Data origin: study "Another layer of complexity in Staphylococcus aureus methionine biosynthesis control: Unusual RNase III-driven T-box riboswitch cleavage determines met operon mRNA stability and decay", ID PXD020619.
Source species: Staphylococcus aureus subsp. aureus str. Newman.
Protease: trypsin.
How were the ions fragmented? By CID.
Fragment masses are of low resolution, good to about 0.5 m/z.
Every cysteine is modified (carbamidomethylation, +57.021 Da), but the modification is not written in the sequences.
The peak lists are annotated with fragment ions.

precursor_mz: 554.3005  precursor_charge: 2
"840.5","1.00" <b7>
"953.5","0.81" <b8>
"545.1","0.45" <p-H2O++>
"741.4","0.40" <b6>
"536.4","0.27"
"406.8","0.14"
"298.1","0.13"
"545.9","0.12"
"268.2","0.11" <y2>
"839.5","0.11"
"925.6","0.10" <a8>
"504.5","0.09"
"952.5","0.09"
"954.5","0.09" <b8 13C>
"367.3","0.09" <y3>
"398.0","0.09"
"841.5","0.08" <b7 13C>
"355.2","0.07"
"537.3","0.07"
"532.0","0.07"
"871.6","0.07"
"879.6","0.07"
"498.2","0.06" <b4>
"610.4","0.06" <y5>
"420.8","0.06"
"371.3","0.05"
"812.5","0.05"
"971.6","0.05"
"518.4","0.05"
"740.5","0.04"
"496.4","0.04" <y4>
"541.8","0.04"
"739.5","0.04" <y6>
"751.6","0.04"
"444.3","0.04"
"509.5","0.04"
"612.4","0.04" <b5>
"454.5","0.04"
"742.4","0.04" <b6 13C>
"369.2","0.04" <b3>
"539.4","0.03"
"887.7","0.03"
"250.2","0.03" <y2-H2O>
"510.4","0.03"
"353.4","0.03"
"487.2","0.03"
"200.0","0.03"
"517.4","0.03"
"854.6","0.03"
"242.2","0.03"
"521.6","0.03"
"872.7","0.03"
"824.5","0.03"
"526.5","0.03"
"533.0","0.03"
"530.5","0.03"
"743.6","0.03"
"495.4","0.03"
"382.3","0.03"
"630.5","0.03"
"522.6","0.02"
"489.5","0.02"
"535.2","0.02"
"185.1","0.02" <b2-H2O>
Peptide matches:
- AMR(+10.01)ENEVIK(+8.01), 99%
PTMs: a heavy SILAC label on R3 and a heavy SILAC label on K9; Calculated monoisotopic mass: 1106.5873 Da; Mass error: -0.8 ppm; Matched intensity: 58%; Cleavages seen: 6 of 8; Precursor neutral mass: 1106.586 Da